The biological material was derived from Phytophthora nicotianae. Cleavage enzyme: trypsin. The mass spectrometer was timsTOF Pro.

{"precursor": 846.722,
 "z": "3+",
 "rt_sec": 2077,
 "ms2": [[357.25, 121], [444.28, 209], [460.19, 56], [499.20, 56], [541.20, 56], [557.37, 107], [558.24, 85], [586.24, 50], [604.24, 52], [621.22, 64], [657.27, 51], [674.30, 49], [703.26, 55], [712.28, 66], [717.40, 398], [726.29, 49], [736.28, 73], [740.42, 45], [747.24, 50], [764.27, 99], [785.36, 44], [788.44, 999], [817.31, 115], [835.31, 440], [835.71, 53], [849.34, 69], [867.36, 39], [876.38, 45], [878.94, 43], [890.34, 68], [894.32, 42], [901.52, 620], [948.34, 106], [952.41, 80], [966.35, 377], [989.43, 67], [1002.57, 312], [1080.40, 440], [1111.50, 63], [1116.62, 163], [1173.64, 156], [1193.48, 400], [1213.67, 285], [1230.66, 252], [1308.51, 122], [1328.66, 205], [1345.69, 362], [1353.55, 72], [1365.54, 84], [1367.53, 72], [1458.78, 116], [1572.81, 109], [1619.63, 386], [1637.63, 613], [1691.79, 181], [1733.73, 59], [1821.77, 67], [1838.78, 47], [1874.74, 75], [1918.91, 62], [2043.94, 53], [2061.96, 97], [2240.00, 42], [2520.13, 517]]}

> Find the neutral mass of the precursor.
2537.144 Da, calculated as (m/z − 1.00728) × 3.

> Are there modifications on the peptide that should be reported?
Yes, it bears carbamidomethylation on C4, carbamidomethylation on C7 and carbamidomethylation on C19.

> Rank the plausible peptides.
EGIC(+57.02)GSC(+57.02)AMNIDGGNTLAC(+57.02)LSPIK (confidence 99%)

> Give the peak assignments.
y3 357.25; y4 444.28; b4 460.19; b5-18 499.20; y5 557.37; b6-18 586.24; b6 604.24; y6 717.40; a7 736.28; b7 764.27; y7 788.44; b8-18 817.31; b8 835.31; y17-18^2+ 878.94; y8 901.52; b9-18 948.34; b9 966.35; y9 1002.57; b10 1080.40; y21-17^2+ 1111.50; y10 1116.62; y11 1173.64; b11 1193.48; y12 1230.66; b12 1308.51; y13-17 1328.66; y13 1345.69; b13 1365.54; y14 1458.78; y15 1572.81; b16-18 1619.63; b16 1637.63; b18 1821.77; y20-17 2061.96

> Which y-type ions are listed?
y3, y4, y5, y6, y7, y8, y9, y10, y11, y12, y13, y14 and y15.